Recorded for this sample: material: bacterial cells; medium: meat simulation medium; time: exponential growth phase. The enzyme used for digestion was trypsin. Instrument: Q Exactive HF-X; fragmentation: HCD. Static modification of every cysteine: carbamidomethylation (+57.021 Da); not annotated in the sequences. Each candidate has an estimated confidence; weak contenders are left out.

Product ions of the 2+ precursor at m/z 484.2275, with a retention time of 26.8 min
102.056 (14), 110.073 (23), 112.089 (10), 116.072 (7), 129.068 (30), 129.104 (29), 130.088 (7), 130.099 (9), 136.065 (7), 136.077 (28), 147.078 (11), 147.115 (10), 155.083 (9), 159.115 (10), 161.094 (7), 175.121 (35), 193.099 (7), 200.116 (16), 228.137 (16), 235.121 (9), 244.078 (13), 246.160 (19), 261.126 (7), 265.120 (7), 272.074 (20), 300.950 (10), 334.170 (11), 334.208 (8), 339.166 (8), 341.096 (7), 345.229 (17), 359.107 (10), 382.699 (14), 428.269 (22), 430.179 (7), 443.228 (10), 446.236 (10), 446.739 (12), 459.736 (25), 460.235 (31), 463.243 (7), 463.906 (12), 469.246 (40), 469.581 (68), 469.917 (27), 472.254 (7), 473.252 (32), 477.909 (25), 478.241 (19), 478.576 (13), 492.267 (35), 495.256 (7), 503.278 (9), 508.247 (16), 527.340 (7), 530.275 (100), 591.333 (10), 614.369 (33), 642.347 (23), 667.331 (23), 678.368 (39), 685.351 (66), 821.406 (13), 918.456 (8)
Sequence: ECSVM(ox)VAR
Reliability: secure, 99%
Formula: C37H66N12O14S2
Monoisotopic mass: 966.4263 Da
Precursor error: +14.6 ppm
Share of listed intensity explained: 23%
Bond coverage: 6 of 7
Peak assignments:
| m/z | ion |
|---|---|
| 102.056 | a1 |
| 112.089 | imm. R-NH3 |
| 175.121 | y1 |
| 246.160 | y2 |
| 272.074 | b2-H2O |
| 345.229 | y3 |
| 359.107 | b3-H2O |
| 428.269 | y4-CH4SO |
| 492.267 | y4 |
| 527.340 | y5-CH4SO |
| 591.333 | y5 |
| 614.369 | y6-CH4SO |
| 678.368 | y6 |